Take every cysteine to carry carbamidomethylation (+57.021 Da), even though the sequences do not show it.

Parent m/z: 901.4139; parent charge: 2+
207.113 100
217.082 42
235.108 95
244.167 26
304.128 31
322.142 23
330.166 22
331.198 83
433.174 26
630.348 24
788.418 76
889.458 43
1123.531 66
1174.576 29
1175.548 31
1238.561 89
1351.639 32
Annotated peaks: [(207.113, "a2"), (217.082, "internal SE"), (235.108, "b2"), (244.167, "y2"), (304.128, "b3-H2O"), (322.142, "b3"), (330.166, "internal SEL"), (331.198, "y3"), (433.174, "b4-H2O"), (630.348, "y6"), (788.418, "y8"), (889.458, "y9"), (1123.531, "y11"), (1238.561, "y12"), (1351.639, "y13")]
Proposed peptide: YASELDSM[Oxidation]TGTGIESPK, probability 99%
Modifications: oxidation on M8
Chemical formula: C75H120N18O31S
Cleavages seen: 10 of 16
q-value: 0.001
Neutral mass: 1800.813 Da
Specificity: one end was not made by the enzyme

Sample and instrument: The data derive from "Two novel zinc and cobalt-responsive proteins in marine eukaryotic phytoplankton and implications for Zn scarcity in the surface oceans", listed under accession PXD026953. Sample conditions: organism: Thalassiosira pseudonana; strain: CCMP1335; material: whole cells; treatment: cobalt added (no zinc); time: log phase; medium: EDTA-buffered trace metal seawater medium. Protein digestion was performed with trypsin. Source instrument: Q Exactive.